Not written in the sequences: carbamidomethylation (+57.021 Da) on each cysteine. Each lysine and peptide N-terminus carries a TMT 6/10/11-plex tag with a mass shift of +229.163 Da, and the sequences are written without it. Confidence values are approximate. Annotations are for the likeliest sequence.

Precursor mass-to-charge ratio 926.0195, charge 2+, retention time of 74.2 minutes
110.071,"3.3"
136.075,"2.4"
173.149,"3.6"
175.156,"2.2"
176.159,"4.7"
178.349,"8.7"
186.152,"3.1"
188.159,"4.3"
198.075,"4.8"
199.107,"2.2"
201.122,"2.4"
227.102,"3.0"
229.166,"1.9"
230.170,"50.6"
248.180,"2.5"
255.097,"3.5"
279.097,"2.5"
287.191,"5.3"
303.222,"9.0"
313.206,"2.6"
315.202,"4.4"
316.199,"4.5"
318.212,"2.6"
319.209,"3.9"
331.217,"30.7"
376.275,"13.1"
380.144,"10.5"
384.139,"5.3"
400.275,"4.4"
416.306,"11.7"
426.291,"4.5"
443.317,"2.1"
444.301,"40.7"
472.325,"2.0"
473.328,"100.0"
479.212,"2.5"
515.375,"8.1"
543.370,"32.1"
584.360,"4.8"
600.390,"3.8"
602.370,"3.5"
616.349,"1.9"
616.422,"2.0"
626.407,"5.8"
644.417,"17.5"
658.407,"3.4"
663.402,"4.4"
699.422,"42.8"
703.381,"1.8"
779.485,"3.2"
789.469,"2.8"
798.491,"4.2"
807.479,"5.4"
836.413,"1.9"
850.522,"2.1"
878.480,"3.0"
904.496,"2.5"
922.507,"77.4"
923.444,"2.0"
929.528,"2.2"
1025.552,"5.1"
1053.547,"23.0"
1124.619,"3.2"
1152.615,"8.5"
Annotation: Y immonium (136.08), internal PE-CO (199.11), internal VT (201.12), internal PE (227.10), intact tag (230.17), internal YD (279.10), a1 (303.22), b1 (331.22), y1 (376.28), internal TYD (380.14), a2 (416.31), b2-H2O (426.29), b2 (444.30), y2 (473.33), internal VTYD (479.21), a3 (515.38), b3 (543.37), y3-H2O (584.36), y3 (602.37), a4 (616.42), b4-H2O (626.41), b4 (644.42), y4 (699.42), a5 (779.49), b5-H2O (789.47), y5 (798.49), b5 (807.48), b6-H2O (904.50), b6 (922.51), y6 (929.53), a7 (1025.55), b7 (1053.55), a8 (1124.62), b8 (1152.62)
Peptide call: TLVTYDMVPEPK, 0.99
Chemical formula: C79[13C]8H141N15[15N]2O24S
Backbone bonds with an ion: 11 of 11
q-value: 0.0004
From protein: Cytochrome c oxidase subunit 5A, mitochondrial (COX5A, P20674)
Peptide ends: one end was not made by the enzyme
Stretches of unproven order: none

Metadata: The study's record names Homo sapiens and Mus musculus. Sample details: material: patient-derived xenograft tumor; clinical group: ER-positive breast cancer; fraction: 04. Peptides were produced with trypsin as the protease. The measurements used LTQ Orbitrap as the mass spectrometer and HCD for fragmentation.